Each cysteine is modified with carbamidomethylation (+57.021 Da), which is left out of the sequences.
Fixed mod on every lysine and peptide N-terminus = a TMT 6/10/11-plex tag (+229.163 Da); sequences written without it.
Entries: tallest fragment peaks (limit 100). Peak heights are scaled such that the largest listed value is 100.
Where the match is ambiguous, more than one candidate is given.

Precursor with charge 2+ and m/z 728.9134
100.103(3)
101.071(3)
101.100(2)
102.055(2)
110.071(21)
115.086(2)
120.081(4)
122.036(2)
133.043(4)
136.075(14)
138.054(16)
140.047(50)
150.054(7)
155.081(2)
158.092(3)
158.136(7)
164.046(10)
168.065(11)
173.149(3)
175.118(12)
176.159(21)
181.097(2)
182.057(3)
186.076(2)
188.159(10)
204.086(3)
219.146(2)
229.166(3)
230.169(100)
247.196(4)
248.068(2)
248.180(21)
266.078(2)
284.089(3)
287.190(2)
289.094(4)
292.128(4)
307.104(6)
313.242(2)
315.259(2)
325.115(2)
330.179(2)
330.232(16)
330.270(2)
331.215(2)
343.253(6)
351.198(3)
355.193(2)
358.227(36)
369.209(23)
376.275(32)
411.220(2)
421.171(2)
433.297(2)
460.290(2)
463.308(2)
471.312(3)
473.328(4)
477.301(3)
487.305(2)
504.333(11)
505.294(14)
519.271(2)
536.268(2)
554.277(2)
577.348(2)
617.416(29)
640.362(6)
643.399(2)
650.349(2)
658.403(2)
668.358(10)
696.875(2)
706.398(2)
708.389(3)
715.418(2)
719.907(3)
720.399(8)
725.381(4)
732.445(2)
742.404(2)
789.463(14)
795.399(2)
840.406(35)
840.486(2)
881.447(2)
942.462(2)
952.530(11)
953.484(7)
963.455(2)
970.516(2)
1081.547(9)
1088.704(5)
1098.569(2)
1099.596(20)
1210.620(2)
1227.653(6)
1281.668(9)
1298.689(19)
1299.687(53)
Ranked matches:
- QFYGDLQK, confident, 99%
Mods: only the fixed ones; Precursor mass error: -0.4 ppm; Intensity explained: 47%; Protein's organism: Nematostella vectensis; Measured neutral mass: 1455.812 Da; Order not shown by the fragments: none
Ions assigned:
Q immonium 101.07
F immonium 120.08
Y immonium 136.08
tag ion 230.17
a1 330.23
b1 358.23
y1 376.28
a2 477.30
y2-NH3 487.31
y2 504.33
b2 505.29
y3 617.42
a3 640.36
b3-H2O 650.35
b3 668.36
y4-NH3 715.42
prec-H2O++ 719.91
prec-NH3++ 720.40
b4 725.38
y4 732.45
y5 789.46
b5 840.41
y6 952.53
b6 953.48
b7 1081.55
y7 1099.60

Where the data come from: Biological source: Nematostella vectensis. Sample conditions: material: decellularized mesoglea (extracellular matrix). Peptides were produced with trypsin as the protease. The instrument used was Q Exactive.